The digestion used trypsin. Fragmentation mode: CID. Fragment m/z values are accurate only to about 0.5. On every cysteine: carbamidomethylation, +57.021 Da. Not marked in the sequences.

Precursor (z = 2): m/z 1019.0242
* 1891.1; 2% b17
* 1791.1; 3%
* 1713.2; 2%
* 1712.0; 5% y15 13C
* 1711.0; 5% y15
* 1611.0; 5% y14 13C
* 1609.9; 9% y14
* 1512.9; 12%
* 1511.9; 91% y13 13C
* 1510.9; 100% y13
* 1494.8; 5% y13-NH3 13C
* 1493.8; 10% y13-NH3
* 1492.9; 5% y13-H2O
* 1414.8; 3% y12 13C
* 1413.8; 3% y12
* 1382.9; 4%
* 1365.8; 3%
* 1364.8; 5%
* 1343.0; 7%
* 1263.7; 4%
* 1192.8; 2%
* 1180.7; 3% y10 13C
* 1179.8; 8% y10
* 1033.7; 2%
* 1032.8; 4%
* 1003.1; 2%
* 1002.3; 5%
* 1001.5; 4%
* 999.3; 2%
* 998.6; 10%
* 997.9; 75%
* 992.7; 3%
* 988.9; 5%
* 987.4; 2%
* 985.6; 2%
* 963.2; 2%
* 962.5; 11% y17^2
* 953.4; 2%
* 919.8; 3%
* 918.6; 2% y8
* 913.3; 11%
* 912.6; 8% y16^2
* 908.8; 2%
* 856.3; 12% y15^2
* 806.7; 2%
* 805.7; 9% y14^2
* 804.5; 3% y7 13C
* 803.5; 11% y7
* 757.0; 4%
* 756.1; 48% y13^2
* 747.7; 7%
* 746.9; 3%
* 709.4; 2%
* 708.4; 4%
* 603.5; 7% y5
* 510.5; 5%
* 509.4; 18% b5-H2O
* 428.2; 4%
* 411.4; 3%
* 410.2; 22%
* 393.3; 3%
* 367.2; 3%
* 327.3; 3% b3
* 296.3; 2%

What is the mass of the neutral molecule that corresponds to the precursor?
Neutral mass: 2036.034 Da; formula: (m/z − 1.00728) × 2.

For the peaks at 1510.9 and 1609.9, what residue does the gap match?
The distance between the peaks is 99.0, which fits the residue mass of valine (V), 99.1.

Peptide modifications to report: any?
Yes, it carries carbamylation on the N-terminus.

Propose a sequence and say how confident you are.
[Carbamyl]-AVITVPAYFNDAERQATK, probability 0.85

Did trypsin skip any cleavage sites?
Yes: after R14 (1 in all).

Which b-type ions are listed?
b3 and b17.

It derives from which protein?
Chaperone protein DnaK (dnaK, P17820), residues 112 to 129.